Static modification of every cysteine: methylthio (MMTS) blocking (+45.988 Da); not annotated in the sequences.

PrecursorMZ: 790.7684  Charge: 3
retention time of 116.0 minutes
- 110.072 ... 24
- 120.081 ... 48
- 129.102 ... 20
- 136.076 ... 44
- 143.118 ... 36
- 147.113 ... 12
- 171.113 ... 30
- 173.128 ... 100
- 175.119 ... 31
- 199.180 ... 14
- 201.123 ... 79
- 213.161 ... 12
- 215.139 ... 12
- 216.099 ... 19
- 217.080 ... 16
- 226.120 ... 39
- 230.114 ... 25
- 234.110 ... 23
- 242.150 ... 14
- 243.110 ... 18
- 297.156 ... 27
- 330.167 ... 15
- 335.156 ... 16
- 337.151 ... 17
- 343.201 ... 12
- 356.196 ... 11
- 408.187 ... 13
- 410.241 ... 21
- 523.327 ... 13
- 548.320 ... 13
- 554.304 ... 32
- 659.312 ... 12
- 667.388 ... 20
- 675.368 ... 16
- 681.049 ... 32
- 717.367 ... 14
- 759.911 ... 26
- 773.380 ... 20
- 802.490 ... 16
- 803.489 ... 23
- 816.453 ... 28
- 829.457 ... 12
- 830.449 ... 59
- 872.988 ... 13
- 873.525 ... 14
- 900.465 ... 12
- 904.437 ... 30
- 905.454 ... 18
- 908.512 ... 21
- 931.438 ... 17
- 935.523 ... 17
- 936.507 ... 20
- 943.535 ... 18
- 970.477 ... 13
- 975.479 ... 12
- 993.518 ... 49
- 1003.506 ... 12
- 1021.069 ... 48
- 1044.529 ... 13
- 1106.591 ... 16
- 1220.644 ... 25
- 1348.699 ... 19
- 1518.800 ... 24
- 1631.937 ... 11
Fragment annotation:
  175.119 y1
  554.304 y4
  667.388 y5
  830.449 y6
  993.518 y7
  1106.591 y8
  1220.644 y9
  1348.699 y10
  1518.800 y12
  759.911 y12(2+)
  816.453 y13(2+)
  872.988 y14(2+)
  908.512 y15(2+)
  1021.069 y17(2+)
  681.049 y17(3+)
  201.123 b2
  330.167 b3
  173.128 a2
  143.118 int(LG-CO)
  171.113 int(LG)
  226.120 int(PQ)
  242.150 int(LQ)
  243.110 int(QN)
  297.156 int(PQA)
  356.196 int(LQN)
  410.241 int(PQAL)
  523.327 int(PQALL)
  110.072 imm H
  136.076 imm Y
Best match: SLEPQALLGLQNLYYLHLER
P(correct): 99%
PTMs: none | Precursor mass error: +3.8 ppm | Bonds covered: 14 of 19 | Precursor neutral mass: 2369.283 Da

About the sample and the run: Taxonomy: Rattus norvegicus. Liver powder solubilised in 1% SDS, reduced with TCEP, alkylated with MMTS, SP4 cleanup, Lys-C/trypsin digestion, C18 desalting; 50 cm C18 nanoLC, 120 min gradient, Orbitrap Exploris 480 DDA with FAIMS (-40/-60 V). Protein digestion was performed with trypsin. Peptides were fragmented with HCD and the spectra were recorded on Orbitrap Exploris 480.